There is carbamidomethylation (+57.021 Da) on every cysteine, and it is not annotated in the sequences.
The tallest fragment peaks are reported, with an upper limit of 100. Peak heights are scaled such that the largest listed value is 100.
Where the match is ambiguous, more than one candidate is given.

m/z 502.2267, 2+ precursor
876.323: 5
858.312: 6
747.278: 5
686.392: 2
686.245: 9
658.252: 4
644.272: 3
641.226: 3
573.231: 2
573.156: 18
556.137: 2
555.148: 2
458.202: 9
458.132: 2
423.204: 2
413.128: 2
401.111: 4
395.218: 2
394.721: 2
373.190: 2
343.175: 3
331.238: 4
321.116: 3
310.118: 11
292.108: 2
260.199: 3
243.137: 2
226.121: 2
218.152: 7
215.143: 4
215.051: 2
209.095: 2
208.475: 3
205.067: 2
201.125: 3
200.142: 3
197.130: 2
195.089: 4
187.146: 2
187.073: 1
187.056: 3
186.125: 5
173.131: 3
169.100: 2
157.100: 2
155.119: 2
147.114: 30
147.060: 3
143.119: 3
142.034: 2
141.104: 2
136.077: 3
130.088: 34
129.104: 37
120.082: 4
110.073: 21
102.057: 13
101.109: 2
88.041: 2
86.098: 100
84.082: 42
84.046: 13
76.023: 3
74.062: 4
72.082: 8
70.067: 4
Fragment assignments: none
Matches: no reliable match
Measured neutral mass: 1002.439 Da

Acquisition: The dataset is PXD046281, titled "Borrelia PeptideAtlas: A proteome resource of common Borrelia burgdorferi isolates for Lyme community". Species sampled: Borreliella burgdorferi. Cultured spirochetes; membrane proteins enriched by surface biotinylation, total proteome fractionated by high pH reversed-phase chromatography; tryptic digests analysed by LC-MS/MS (Q Exactive and other instruments). Sample details: strain: B31; time: stationary phase; method: Q Exactive.